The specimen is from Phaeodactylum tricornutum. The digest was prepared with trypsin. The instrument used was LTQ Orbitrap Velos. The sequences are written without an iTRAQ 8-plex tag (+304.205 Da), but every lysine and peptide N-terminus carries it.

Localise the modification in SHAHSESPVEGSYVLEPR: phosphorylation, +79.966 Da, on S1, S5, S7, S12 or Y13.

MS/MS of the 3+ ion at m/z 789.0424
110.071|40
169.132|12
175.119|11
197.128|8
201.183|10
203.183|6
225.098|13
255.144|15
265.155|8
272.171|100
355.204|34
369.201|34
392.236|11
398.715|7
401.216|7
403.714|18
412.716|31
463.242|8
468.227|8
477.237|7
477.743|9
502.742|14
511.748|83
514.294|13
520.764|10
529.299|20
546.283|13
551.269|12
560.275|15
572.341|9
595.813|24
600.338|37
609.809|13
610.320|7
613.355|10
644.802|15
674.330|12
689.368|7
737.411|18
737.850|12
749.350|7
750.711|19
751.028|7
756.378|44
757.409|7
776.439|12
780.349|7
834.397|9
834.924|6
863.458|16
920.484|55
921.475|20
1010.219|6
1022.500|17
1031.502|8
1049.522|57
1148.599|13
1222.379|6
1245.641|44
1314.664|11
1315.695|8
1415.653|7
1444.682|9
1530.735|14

Judged by b5^2 at 412.716 and b6^2 at 477.237, the fit is to S7 and not to S5. y8 at 920.484, y9 at 1049.522 and y11 at 1245.641 can be matched with the modification on S7, but not with it on S12. The fragment evidence, b4^2 at 369.201, b5^2 at 412.716 and b3 at 600.338, agrees with S7 but not with S1. The modification sits at S7, so the peptide is SHAHSES[Phospho]PVEGSYVLEPR.

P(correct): 0.98
Assigned peaks: 110.071 [imm. H] | 169.132 [internal PV-CO] | 175.119 [y1] | 197.128 [internal PV] | 225.098 [internal HS] | 255.144 [y2-NH3] | 265.155 [b2^2] | 272.171 [y2] | 369.201 [b4^2] | 401.216 [y3] | 403.714 [b5-H2O^2] | 412.716 [b5^2] | 468.227 [b6-H2O^2] | 477.237 [b6^2] | 511.748 [b7-H3PO4^2] | 514.294 [y4] | 529.299 [b2] | 560.275 [b8-H3PO4^2] | 572.341 [a3] | 600.338 [b3] | 609.809 [b9-H3PO4^2] | 613.355 [y5] | 674.330 [b10-H3PO4^2] | 737.411 [b4] | 756.378 [precursor-H3PO4^3] | 776.439 [y6] | 834.397 [y15-H3PO4^2] | 863.458 [y7] | 920.484 [y8] | 1022.500 [b7-H3PO4] | 1031.502 [y9-H2O] | 1049.522 [y9] | 1148.599 [y10] | 1245.641 [y11] | 1314.664 [y12-H3PO4] | 1530.735 [y14-H3PO4]